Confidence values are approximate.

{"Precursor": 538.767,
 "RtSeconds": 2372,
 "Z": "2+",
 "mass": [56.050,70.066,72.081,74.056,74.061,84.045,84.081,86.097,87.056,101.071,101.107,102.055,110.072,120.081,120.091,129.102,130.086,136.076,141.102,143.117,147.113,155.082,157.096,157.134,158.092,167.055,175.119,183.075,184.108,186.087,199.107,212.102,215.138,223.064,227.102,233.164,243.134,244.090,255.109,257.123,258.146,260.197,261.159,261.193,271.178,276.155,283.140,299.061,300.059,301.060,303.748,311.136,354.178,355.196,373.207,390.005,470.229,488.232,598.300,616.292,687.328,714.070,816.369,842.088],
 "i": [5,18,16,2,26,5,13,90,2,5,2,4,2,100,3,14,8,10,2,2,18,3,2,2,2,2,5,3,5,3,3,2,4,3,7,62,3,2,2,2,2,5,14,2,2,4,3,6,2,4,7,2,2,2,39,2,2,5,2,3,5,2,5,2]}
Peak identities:
m/z 147.11: y1 +K
m/z 276.16: y2 +E
m/z 373.21: y3 +P
m/z 488.23: y4 +D
m/z 616.29: y5 +Q
m/z 687.33: y6 +A
m/z 816.37: y7 +E
m/z 261.16: b2 +FL
m/z 129.10: y1-18
m/z 130.09: y1-17
m/z 258.15: y2-18
m/z 355.20: y3-18
m/z 233.16: a2
m/z 199.11: int(PE-28)
m/z 215.14: int(LE-28)
m/z 227.10: int(PE)
m/z 243.13: int(LE)
m/z 244.09: int(QD)
m/z 70.07: imm(P)
m/z 84.05: imm(E-18)
m/z 84.08: imm(K-17)
m/z 86.10: imm(L/I)
m/z 101.07: imm(Q)
m/z 101.11: imm(K)
m/z 102.06: imm(E)
m/z 120.08: imm(F)
Proposed peptides:
  FLEAQDPEK (very strong)
Modifications: none
Chemical formula: C48H73N11O17
Monoisotopic mass: 1075.5186 Da
Share of listed intensity explained: 74%
Bonds covered: 7 of 8
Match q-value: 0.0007
Source protein: ATP-dependent Clp protease proteolytic subunit (clpP, A0A3F3HBV8)
Protein positions: 48-56
Precursor neutral mass: 1075.519 Da
Peptide ends: one end was not made by the enzyme
Residues the ladder does not order: F1-L2

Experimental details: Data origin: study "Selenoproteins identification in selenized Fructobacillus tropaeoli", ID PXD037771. Organism of origin: Fructobacillus tropaeoli. Conditions of this sample: strain: CRL 2034; material: cell-free extract; medium: MRSf; time: 24 h growth; extract: size-exclusion chromatography selenium peak fraction, trypsin digest. Enzyme: trypsin. Spectra were recorded on Q Exactive HF using HCD fragmentation.